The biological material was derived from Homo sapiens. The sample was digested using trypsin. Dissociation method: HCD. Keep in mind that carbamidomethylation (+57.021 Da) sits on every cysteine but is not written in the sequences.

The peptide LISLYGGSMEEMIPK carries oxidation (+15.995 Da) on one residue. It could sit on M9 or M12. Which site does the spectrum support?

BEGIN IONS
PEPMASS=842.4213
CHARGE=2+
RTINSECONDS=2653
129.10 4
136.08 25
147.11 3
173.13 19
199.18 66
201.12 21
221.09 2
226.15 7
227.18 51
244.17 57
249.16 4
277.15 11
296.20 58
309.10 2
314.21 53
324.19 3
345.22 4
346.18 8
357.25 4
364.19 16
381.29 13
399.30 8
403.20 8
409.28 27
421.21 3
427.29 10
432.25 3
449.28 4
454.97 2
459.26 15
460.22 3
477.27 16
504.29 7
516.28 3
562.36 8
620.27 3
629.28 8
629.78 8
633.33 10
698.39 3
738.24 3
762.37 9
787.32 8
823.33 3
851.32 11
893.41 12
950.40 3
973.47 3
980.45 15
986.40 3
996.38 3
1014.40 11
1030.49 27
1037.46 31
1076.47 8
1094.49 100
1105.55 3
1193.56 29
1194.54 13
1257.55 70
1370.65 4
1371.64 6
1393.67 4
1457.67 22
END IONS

Answer: M12 (LISLYGGSMEEM[Oxidation]IPK). For y4 at 504.29, y5 at 633.33 and y6 at 762.37, M12 gives a match and placement on M9 gives none.

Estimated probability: 99%
Interpreted peaks:
129.10 y1-H2O
136.08 imm(Y)
147.11 y1
173.13 int IS-CO
199.18 a2
201.12 int IS
221.09 int YG
226.15 y2-H2O
227.18 b2
244.17 y2
249.16 int LY-CO
277.15 int LY
296.20 b3-H2O
314.21 b3
346.18 int SLY-H2O
357.25 y3
364.19 int SLY
399.30 a4
409.28 b4-H2O
421.21 int SLYG
427.29 b4
477.27 int ISLY
504.29 y4
620.27 y11-H2O(2+)
629.28 y11(2+)
629.78 y11(2+) isotope
633.33 y5
762.37 y6
893.41 y7
973.47 y9-CH4SO
980.45 y8
1030.49 y10-CH4SO
1037.46 y9
1076.47 y10-H2O
1094.49 y10
1193.56 y11-CH4SO
1257.55 y11
1393.67 y13-CH4SO
1457.67 y13